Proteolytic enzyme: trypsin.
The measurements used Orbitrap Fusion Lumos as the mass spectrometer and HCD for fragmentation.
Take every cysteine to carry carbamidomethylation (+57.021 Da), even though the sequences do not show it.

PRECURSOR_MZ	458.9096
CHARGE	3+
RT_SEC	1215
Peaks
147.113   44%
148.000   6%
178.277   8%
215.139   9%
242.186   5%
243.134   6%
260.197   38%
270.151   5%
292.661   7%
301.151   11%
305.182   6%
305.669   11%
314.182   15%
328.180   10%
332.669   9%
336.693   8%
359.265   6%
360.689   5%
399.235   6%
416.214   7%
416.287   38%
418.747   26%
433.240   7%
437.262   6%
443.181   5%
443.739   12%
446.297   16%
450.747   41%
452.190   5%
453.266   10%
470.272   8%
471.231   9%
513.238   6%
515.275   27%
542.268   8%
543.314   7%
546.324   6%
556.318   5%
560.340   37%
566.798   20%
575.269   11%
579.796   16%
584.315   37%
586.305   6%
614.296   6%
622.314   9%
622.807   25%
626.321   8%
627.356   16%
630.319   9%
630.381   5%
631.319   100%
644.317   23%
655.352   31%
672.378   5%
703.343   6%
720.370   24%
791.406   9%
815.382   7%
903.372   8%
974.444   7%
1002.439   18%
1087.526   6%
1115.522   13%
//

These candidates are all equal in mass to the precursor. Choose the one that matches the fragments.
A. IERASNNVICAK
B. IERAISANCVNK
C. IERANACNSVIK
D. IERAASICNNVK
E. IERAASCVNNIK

C, which is IERANACNSVIK. How many b and y ions match? 6 for A, 6 for B, 19 for C, 6 for D and 8 for E.

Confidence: 99%
Ion assignments: 147.113: y1; 215.139: a2; 242.186: y2-H2O; 243.134: b2; 260.197: y2; 292.661: b5++; 301.151: int NSV; 328.180: b6++; 359.265: y3; 360.689: y6++; 399.235: b3; 446.297: y4; 470.272: b4; 471.231: int ERAN; 543.314: y5-NH3; 556.318: a5; 560.340: y5; 566.798: y10++; 584.315: b5; 622.314: y11-H2O++; 622.807: y11-NH3++; 627.356: a6; 631.319: y11++; 655.352: b6; 703.343: y6-NH3; 720.370: y6; 791.406: y7; 815.382: b7; 1087.526: a10; 1115.522: b10